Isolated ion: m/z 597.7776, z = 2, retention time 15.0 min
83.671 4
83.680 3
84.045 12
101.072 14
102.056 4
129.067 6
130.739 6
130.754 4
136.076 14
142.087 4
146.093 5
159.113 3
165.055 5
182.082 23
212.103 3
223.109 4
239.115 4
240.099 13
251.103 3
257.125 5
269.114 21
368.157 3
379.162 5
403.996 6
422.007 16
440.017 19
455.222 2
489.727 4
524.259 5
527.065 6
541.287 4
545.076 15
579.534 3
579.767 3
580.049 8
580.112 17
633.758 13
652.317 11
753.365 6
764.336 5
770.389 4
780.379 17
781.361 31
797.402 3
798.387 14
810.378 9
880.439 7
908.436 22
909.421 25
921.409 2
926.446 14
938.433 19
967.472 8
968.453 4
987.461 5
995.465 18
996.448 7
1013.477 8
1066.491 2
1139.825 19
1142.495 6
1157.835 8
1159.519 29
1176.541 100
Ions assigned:
b6-NH3: 781.361
b7-NH3: 909.421
y1: 182.082
b7-H2O: 908.436
y2: 269.114
y7: 938.433
b8-H2O: 995.465
b6-H2O: 780.379
Y immonium: 136.076
a1: 101.072
b7: 926.446
b6: 798.387
b2-NH3: 240.099
E-H2O immonium: 84.045
b5-NH3: 652.317
y6: 810.378
b8: 1013.477
b8-NH3: 996.448
b2: 257.125
b4-NH3: 524.259
y3-H2O: 379.162
b4: 541.287
b2-H2O: 239.115
E immonium: 102.056
a6: 770.389
y2-H2O: 251.103
b3-NH3: 368.157
y7-NH3: 921.409
y8: 1066.491
Assignment: QQQRQEQSY
Estimated probability: 99%
Modifications: none; Formula: C48H75N17O19; Monoisotopic mass: 1193.5425 Da; Precursor error: -1.6 ppm; Intensity explained: 48%; Bond coverage: 7 of 8; From protein: Perilipin-3 (PLIN3, O60664); Protein positions: 227-235; Species: Homo sapiens

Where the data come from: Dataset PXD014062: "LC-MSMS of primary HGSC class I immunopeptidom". Taxonomy: Homo sapiens. Survey of the MHC class I immunopeptidome of primary high-grade serous ovarian cancer tumors to find tumor-specific antigens, including those from non-exonic and aberrantly expressed sequences. Each tumor was analysed separately, with some tumors injected twice; there are no treatment or control groups. Sample details: material: ovarian tumor tissue; clinical group: high-grade serous ovarian carcinoma; extract: MHC class I immunoprecipitated peptides (W6/32). No digest: the peptides were measured without adding a protease. Which instrument? Q Exactive HF.